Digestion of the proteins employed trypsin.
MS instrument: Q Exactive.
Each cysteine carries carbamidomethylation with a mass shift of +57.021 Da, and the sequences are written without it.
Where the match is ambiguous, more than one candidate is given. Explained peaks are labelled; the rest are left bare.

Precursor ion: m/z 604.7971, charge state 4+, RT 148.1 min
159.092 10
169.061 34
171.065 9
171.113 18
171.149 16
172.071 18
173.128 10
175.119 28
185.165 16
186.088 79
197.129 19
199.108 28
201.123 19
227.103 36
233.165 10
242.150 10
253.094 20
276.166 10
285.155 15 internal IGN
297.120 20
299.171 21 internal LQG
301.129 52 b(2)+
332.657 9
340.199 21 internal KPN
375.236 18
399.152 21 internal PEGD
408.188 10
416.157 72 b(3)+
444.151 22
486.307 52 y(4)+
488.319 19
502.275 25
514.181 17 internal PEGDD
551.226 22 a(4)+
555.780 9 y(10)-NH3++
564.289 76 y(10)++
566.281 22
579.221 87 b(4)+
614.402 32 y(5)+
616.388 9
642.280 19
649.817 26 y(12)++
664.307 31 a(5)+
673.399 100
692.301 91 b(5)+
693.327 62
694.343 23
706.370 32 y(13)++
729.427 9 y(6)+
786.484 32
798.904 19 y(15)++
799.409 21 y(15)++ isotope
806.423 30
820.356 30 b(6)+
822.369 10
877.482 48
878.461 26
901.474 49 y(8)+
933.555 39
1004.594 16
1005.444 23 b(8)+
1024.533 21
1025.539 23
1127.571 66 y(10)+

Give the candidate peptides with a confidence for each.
{"YHDYLQGQIGNPEGDDKPNKK": "99%"}